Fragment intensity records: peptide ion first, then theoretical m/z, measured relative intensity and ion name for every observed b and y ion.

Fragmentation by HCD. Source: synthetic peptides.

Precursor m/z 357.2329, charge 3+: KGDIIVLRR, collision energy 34
175.1190	30	y1
272.1899	4	y4++
328.7319	12	y5++
331.2201	2	y2
385.2740	69	y6++
414.2347	2	b4
442.7874	13	y7++
444.3041	6	y3
471.2982	100	y8++
543.3726	10	y4
656.4566	5	y5

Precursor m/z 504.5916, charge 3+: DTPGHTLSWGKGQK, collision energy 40
138.0893	3	y2++
147.1128	72	y1
217.0819	59	b2
259.1583	5	y5++
275.1714	10	y2
332.1928	82	y3
352.1979	10	y6++
395.7140	8	y7++
460.2878	31	y4
502.7798	5	y9++
517.3093	100	y5
571.3093	23	y10++
599.8200	23	y11++
648.3464	36	y12++
703.3886	44	y6
790.4206	74	y7
903.5047	44	y8
1004.5524	51	y9

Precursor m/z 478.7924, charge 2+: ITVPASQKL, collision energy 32
132.1019	8	y1
215.1390	25	b2
260.1969	9	y2
322.1923	32	y6++
371.7265	3	y7++
388.2554	3	y3
475.2875	12	y4
546.3246	10	y5
643.3774	100	y6
742.4457	22	y7
843.4935	11	y8

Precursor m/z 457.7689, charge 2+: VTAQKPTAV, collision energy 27
118.0863	19	y1
189.1234	11	y2
201.1234	75	b2
322.1923	3	y6++
357.7109	12	y7++
387.2238	26	y4
399.2294	7	b8++
400.2191	7	b4
408.2347	21	y8++
515.3188	27	y5
528.3140	2	b5
625.3668	5	b6
643.3774	24	y6
714.4145	100	y7
726.4145	6	b7
797.4516	18	b8
815.4622	40	y8

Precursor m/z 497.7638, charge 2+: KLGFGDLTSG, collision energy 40
163.0713	100	y2
242.1863	6	b2
264.1190	6	y3
299.2078	5	b3
309.6659	1	b6++
446.2762	4	b4
503.2976	6	b5
618.3246	56	b6
731.4086	13	b7
832.4564	4	b8